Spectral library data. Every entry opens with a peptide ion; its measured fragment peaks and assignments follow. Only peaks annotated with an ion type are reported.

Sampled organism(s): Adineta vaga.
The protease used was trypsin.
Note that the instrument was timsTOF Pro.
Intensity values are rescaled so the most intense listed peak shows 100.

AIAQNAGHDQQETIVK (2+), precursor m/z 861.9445
	246.18 [14.2] "y2"
	256.16 [18.3] "b3"
	359.27 [10.7] "y3"
	384.22 [31.9] "b4"
	460.32 [17.1] "y4"
	552.28 [9.5] "b6-NH3"
	567.77 [11.4] "b11 2+"
	569.30 [22.8] "b6"
	589.35 [21.2] "y5"
	609.30 [8.1] "b7-NH3"
	632.29 [37.5] "b12 2+"
	661.82 [8.1] "y12-NH3 2+"
	670.34 [26.2] "y12 2+"
	673.81 [38.0] "b13-H2O 2+"
	674.31 [53.0] "b13-NH3 2+"
	682.82 [61.5] "b13 2+"
	717.40 [7.8] "y6"
	725.85 [17.6] "y13-NH3 2+"
	730.35 [23.4] "b14-H2O 2+"
	734.36 [16.4] "y13 2+"
	735.39 [14.1] "a8"
	761.37 [25.7] "y14-NH3 2+"
	763.38 [11.7] "b8"
	769.88 [100.0] "y14 2+"
	788.89 [14.5] "b15 2+"
	852.94 [19.4] "prec-H2O 2+"
	853.43 [78.3] "prec-NH3 2+"
	878.41 [14.7] "b9"
	960.50 [28.2] "y8"
	1006.48 [25.6] "b10"
	1097.56 [25.0] "y9"
	1154.58 [35.1] "y10"
	1155.59 [37.8] "y10 isotope"
	1225.62 [27.5] "y11"
	1263.57 [12.7] "b12"
	1264.58 [16.3] "b12 isotope"
	1339.66 [25.1] "y12"
	1364.60 [8.8] "b13"
Match probability: 0.99

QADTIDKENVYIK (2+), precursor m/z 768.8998
	260.20 [5.0] "y2"
	298.10 [4.9] "b3-NH3"
	315.13 [5.4] "b3"
	399.15 [15.3] "b4-NH3"
	416.18 [9.6] "b4"
	423.26 [10.6] "y3"
	471.25 [4.7] "internal KENV"
	511.25 [4.4] "b5-H2O"
	522.33 [5.9] "y4"
	549.27 [4.7] "b10-NH3 2+"
	557.78 [2.7] "b10 2+"
	626.28 [7.5] "b6-H2O"
	627.26 [3.5] "b6-NH3"
	636.37 [7.5] "y5"
	644.29 [4.0] "b6"
	669.35 [12.1] "y11 2+"
	686.84 [4.9] "b12-H2O 2+"
	704.87 [7.4] "y12 2+"
	747.41 [7.0] "y6-H2O"
	759.89 [42.4] "prec-H2O 2+"
	760.39 [100.0] "prec-NH3 2+"
	765.42 [6.7] "y6"
	884.41 [5.9] "b8-NH3"
	893.51 [11.5] "y7"
	901.43 [5.2] "b8"
	998.44 [4.0] "b9-NH3"
	1008.54 [19.6] "y8"
	1097.52 [10.0] "b10-NH3"
	1114.54 [5.7] "b10"
	1121.62 [4.0] "y9"
	1277.61 [4.1] "b11"
Match probability: 0.99

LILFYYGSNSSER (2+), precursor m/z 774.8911
	261.16 [5.0] "internal LF"
	340.26 [29.0] "b3"
	374.24 [5.7] "internal ILF"
	424.23 [16.6] "internal LFY"
	487.33 [5.2] "b4"
	531.73 [6.0] "y9 2+"
	537.31 [16.8] "internal ILFY"
	587.29 [3.9] "internal LFYY"
	592.27 [4.6] "y5"
	661.80 [5.1] "y11 2+"
	679.30 [26.0] "y6"
	719.29 [5.1] "y7-NH3"
	736.32 [85.3] "y7"
	765.87 [3.8] "prec-H2O 2+"
	899.39 [100.0] "y8"
	1062.45 [60.5] "y9"
	1209.52 [36.1] "y10"
	1322.61 [16.6] "y11"
	1323.61 [19.4] "y11 isotope"
Match probability: 0.99